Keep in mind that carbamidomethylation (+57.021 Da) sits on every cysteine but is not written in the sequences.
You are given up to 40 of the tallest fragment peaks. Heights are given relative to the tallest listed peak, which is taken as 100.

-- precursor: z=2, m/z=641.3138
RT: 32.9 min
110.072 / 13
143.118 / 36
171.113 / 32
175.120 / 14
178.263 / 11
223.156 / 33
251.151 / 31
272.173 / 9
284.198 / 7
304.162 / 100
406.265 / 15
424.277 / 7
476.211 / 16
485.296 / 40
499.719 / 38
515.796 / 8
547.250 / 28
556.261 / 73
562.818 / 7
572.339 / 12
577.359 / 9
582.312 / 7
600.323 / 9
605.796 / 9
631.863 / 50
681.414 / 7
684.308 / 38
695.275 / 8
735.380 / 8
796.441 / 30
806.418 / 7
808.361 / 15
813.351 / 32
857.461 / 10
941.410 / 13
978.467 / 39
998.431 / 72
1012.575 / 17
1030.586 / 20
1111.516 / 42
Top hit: AVLGQEHAGDER, 99%
PTMs: none
Chemical formula: C52H84N18O20
Precursor error: +1.7 ppm
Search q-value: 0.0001
Organism: Rhizobium etli
Peak labels:
y1 175.120
y2 304.162
y4 476.211
y5 547.250
y6 684.308
y7 813.351
y8 941.410
y9 998.431
y9^2+ 499.719
y10 1111.516
y10^2+ 556.261
y11^2+ 605.796
b2 171.113
b3 284.198
b7 735.380
b8 806.418
b10 978.467
a2 143.118
immonium H 110.072

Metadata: In terms of species, the sample is from Rhizobium etli CFN 42. The sample: strain: CFN42; material: free-living cells; setting: free-living culture; time: 6 h growth; medium: minimal medium with ammonium chloride and succinate. The proteins were cleaved with trypsin. Spectra were recorded on LTQ using HCD fragmentation.